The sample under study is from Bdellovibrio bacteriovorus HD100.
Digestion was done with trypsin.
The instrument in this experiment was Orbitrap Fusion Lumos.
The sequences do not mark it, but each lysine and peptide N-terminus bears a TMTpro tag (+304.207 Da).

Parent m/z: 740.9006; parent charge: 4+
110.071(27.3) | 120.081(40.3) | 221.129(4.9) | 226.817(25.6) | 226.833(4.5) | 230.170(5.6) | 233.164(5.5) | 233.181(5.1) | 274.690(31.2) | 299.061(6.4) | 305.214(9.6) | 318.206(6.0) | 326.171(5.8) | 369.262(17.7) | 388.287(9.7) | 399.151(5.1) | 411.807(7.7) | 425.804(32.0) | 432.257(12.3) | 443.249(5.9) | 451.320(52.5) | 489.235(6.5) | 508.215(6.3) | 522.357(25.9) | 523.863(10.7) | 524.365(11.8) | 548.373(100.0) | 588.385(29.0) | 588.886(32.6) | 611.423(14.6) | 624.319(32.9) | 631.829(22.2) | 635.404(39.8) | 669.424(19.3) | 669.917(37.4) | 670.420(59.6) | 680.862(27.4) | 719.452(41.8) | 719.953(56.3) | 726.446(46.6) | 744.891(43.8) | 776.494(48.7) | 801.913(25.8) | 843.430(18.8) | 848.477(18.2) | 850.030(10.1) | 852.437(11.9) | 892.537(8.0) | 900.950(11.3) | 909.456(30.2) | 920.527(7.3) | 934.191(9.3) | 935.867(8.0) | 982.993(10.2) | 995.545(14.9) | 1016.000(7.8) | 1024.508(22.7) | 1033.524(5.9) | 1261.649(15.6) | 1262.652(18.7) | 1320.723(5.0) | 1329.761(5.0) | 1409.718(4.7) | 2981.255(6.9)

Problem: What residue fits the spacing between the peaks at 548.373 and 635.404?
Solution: The peaks are 87.031 apart, matching serine (S) with residue mass 87.032.

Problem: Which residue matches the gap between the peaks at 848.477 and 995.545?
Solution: Delta = 147.068; match: phenylalanine (F) (residue mass 147.068).

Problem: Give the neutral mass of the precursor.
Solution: 2959.573 Da, i.e. (m/z − 1.00728) × 4.

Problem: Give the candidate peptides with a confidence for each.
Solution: TTGGGAVFHDLQNTNFTFLSPK
How sure: firm, 99%

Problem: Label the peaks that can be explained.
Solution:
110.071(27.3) immonium H | 120.081(40.3) immonium F | 221.129(4.9) ? | 226.817(25.6) ? | 226.833(4.5) ? | 230.170(5.6) ? | 233.164(5.5) ? | 233.181(5.1) ? | 274.690(31.2) y2²⁺ | 299.061(6.4) ? | 305.214(9.6) intact tag | 318.206(6.0) y3²⁺ | 326.171(5.8) ? | 369.262(17.7) ? | 388.287(9.7) ? | 399.151(5.1) ? | 411.807(7.7) ? | 425.804(32.0) ? | 432.257(12.3) ? | 443.249(5.9) ? | 451.320(52.5) y1 | 489.235(6.5) ? | 508.215(6.3) ? | 522.357(25.9) ? | 523.863(10.7) ? | 524.365(11.8) ? | 548.373(100.0) y2 | 588.385(29.0) ? | 588.886(32.6) ? | 611.423(14.6) ? | 624.319(32.9) b10²⁺ | 631.829(22.2) ? | 635.404(39.8) y3 | 669.424(19.3) ? | 669.917(37.4) ? | 670.420(59.6) ? | 680.862(27.4) b11²⁺ | 719.452(41.8) ? | 719.953(56.3) ? | 726.446(46.6) ? | 744.891(43.8) b12²⁺ | 776.494(48.7) ? | 801.913(25.8) b13²⁺ | 843.430(18.8) b14-H2O²⁺ | 848.477(18.2) b7 | 850.030(10.1) ? | 852.437(11.9) b14²⁺ | 892.537(8.0) ? | 900.950(11.3) b15-NH3²⁺ | 909.456(30.2) b15²⁺ | 920.527(7.3) ? | 934.191(9.3) ? | 935.867(8.0) ? | 982.993(10.2) b16²⁺ | 995.545(14.9) b8 | 1016.000(7.8) ? | 1024.508(22.7) b17-H2O²⁺ | 1033.524(5.9) b17²⁺ | 1261.649(15.6) ? | 1262.652(18.7) ? | 1320.723(5.0) ? | 1329.761(5.0) ? | 1409.718(4.7) ? | 2981.255(6.9) ?

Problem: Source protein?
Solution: Lipoate-protein ligase A (lplA, P60809), residues 72 to 93.

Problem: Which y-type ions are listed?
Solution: y1, y2 and y3.

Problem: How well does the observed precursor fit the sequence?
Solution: Since the calculated m/z is 740.8995, the error works out to +1.5 ppm.